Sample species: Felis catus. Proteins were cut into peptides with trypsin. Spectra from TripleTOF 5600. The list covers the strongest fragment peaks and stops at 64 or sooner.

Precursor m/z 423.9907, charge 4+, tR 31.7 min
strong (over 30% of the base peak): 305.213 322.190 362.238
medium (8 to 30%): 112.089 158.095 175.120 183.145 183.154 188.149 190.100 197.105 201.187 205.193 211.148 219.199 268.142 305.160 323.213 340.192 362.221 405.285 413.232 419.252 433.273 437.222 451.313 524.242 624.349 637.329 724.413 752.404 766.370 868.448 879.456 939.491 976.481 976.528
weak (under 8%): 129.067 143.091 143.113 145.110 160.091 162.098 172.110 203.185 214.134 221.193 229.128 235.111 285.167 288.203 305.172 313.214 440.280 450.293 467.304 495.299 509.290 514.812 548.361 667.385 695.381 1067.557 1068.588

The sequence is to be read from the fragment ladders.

Precursor record: m/z 423.9907 | charge 4+ | neutral mass 1691.934 Da.

The y series goes from the C-terminus, and its starting value is water plus a proton (19.018):
y1 175.120: +156.102 = R
y2 322.190: +147.070 = F
y3 437.222: +115.032 = D
y4 524.242: +87.020 = S
y5 637.329: +113.087 = L/I
y6 766.370: +129.041 = E
y7 879.456: +113.086 = L/I
y8 976.528: +97.072 = P
Interval from the last y ion to the full peptide (MH+): 716.41 = residues not identified by this step

b ladder, read from the N-terminal end, beginning with a proton (1.007):
b1 362.238: +361.231 = G with the terminal +304.21
b2 433.273: +71.035 = A

From b 433.273, y 976.528 and the neutral mass: 284.15 = a gap that could be F + H, or Q + R

These singly charged ions give only part of the sequence: (itraq8)-GA{284.15}PLELSDFR. L stands for leucine or isoleucine, which have the same mass.

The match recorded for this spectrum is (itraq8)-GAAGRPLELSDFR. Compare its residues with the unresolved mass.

- AGR: calculated 284.160, observed 284.15
Calculated mass 1691.926 Da; observed 1691.934 Da.

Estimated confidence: 0.99
Ion assignments: 158.095 -> y1-17, 175.120 -> y1, 285.167 -> int AGR, 305.160 -> y2-17, 305.213 -> tag ion, 322.190 -> y2, 362.238 -> b1, 433.273 -> b2, 437.222 -> y3, 524.242 -> y4, 637.329 -> y5, 766.370 -> y6, 879.456 -> y7, 976.528 -> y8